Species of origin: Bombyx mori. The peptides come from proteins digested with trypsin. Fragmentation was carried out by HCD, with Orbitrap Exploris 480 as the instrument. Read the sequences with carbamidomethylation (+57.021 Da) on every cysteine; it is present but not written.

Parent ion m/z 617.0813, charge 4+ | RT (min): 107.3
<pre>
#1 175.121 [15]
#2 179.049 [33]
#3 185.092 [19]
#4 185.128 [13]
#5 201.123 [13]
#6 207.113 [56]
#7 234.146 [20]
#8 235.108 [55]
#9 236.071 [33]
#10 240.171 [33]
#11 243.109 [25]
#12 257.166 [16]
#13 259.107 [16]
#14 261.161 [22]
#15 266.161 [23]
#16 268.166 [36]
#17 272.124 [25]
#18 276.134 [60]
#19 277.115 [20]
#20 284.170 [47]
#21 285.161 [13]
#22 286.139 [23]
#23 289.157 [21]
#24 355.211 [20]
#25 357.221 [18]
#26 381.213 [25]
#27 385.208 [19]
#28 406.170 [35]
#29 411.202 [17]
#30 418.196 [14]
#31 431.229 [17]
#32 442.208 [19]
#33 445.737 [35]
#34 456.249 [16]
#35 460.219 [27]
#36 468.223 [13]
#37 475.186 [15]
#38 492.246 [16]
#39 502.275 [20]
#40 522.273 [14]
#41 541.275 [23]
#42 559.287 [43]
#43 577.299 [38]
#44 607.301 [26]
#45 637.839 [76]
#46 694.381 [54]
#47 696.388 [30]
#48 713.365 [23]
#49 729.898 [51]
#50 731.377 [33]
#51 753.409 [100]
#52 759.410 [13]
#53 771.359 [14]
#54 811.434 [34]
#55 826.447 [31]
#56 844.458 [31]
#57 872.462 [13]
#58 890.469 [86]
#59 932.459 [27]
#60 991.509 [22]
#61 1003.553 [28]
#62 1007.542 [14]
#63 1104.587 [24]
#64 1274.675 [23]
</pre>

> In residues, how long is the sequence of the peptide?
Residues: 23.

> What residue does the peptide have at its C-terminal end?
Lysine [K].

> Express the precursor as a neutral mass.
2464.296 Da; that is (m/z − 1.00728) times 4.

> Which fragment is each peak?
284.170 = y2 | 355.211 = y3 | 696.388 = y6 | 753.409 = y7 | 890.469 = y8 | 445.737 = y8++ | 1003.553 = y9 | 502.275 = y9++ | 1274.675 = y12 | 637.839 = y12++ | 694.381 = y13++ | 729.898 = y14++ | 811.434 = y15++ | 276.134 = b2 | 577.299 = b5 | 731.377 = b7 | 844.458 = b8 | 266.161 = y2-H2O | 259.107 = b2-NH3 | 460.219 = b4-H2O | 559.287 = b5-H2O | 713.365 = b7-H2O | 826.447 = b8-H2O | 185.128 = int. AI | 201.123 = int. TV | 207.113 = int. YA-CO | 235.108 = int. YA | 268.166 = int. PGI | 272.124 = int. GDV | 286.139 = int. IGD | 385.208 = int. IGDV | 431.229 = int. PGIY

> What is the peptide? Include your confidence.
{"FQTTVPGIYAIGDVIHGPMLAHK": "99%"}

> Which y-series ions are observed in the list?
y2, y3, y6, y7, y8, y9, y12, y13, y14 and y15.

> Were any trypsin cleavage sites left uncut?
Missed sites: 0.